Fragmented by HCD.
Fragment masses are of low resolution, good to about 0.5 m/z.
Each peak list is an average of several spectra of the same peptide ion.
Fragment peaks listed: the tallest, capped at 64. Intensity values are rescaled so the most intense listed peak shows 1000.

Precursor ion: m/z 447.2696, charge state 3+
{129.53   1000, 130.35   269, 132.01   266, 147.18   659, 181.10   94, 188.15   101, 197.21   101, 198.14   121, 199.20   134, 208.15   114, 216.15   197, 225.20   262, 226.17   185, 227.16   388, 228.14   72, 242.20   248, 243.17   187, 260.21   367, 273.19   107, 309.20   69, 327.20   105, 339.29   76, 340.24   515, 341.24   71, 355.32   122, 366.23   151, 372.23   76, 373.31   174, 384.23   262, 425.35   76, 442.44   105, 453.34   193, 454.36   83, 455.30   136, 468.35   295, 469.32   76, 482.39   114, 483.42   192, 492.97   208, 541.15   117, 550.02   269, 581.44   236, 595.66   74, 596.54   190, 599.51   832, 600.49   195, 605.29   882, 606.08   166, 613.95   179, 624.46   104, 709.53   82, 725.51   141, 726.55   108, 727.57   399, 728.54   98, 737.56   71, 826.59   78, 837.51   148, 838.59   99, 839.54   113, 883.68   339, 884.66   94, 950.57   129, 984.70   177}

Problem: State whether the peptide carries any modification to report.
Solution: No modification to report.

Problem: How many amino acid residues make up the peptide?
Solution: It contains 12 residues.

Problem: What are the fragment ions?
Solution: y1 = 147.18 | y2 = 260.21 | y3 = 373.31 | y5 = 599.51 | y6 = 727.57 | y7 = 826.59 | y8 = 883.68 | y8^2 = 442.44 | y9 = 984.70 | y9^2 = 492.97 | y10^2 = 550.02 | y11^2 = 613.95 | b2 = 242.20 | y5-H2O = 581.44 | y6-H2O = 709.53 | b2-NH3 = 225.20 | b3-NH3 = 339.29 | y3-H2O or y6-H2O^2 = 355.32 | b10^2 or y10-H2O^2 = 541.15 | y5+i = 600.49 | y6+i = 728.54 | y8+i = 884.66

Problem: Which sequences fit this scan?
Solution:
1) IQNTGVKPEILK [confident, 99%]